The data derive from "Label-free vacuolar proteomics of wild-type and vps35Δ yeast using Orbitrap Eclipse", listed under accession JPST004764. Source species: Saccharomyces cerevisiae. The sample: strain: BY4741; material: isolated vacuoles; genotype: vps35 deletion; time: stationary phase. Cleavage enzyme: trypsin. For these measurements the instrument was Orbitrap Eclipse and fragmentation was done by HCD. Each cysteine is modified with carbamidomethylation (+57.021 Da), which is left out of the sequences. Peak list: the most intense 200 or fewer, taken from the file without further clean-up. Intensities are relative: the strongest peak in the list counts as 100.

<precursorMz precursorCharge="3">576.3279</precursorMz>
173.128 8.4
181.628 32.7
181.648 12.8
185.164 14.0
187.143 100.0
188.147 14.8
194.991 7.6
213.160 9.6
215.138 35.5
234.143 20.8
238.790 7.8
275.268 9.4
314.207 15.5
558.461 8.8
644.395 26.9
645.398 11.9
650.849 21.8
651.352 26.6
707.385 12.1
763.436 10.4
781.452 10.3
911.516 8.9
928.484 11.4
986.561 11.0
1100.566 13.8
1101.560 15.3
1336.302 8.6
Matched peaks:
185.164,int IV-CO
187.143,a2
188.147,a2 13C
213.160,int IV
215.138,b2
234.143,y2
314.207,b3
644.395,y6
645.398,y6 13C
650.849,y12²⁺
651.352,y12²⁺ 13C
707.385,y13²⁺
763.436,y7-H2O
781.452,y7
1100.566,y10
1101.560,y10 13C
Proposed peptide: TIVISLDGFHPSLISK
Certainty: 0.90
PTMs: none
Precursor error: -2.7 ppm
Matched intensity: 74%
Bond coverage: 7 of 15
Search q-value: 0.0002
Taxon: Saccharomyces cerevisiae
Observed mass: 1725.962 Da
Cleavage: one end was not made by the enzyme
Residues the ladder does not order: T1-I2, S5-L6, D7-F9, P11-I14, S15-K16